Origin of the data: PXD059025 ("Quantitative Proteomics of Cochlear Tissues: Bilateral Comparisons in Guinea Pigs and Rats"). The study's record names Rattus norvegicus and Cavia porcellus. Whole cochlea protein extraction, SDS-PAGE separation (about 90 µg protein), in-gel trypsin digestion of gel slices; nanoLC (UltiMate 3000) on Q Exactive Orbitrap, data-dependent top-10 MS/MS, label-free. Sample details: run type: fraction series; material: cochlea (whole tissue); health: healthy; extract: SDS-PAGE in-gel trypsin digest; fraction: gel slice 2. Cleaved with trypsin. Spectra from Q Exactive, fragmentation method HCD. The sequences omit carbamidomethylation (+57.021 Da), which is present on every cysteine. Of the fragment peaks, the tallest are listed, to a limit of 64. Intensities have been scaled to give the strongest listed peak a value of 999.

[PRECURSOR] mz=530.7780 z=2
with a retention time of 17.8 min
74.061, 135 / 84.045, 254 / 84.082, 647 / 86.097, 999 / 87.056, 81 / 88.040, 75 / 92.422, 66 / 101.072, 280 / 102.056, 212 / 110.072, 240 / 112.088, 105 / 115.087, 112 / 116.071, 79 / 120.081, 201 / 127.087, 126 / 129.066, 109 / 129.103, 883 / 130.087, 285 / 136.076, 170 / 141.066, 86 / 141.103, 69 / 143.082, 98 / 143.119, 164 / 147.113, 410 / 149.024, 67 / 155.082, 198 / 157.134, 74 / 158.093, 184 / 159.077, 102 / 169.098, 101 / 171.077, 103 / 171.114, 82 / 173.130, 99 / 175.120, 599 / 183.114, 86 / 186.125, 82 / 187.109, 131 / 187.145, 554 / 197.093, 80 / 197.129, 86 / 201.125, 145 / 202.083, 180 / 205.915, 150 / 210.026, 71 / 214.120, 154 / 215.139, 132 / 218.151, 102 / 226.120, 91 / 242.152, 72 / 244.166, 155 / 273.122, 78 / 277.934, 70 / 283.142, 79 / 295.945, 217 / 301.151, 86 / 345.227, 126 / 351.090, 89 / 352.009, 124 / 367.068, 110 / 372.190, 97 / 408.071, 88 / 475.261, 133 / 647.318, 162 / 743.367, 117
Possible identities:
1. VNSLGDTAQR - 0.95
PTMs: none
Formula: C42H73N15O17
Precursor error: +9.9 ppm
Matched intensity: 33%
Cleavages seen: 5 of 9
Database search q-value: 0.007
Protein: Spectrin alpha, non-erythrocytic 1 (SPTAN1, H0VEL7)
Organism: Cavia porcellus
Assigned peaks: 74.061 = imm(T), 84.045 = imm(Q-NH3), 86.097 = imm(L/I), 87.056 = imm(N), 88.040 = imm(D), 101.072 = imm(Q), 112.088 = imm(R-NH3), 158.093 = y1-NH3, 175.120 = y1, 186.125 = a2, 197.093 = b2-NH3, 214.120 = b2, 283.142 = b3-H2O, 301.151 = b3, 372.190 = y7-NH3++, 475.261 = y4, 647.318 = y6, 743.367 = y7-NH3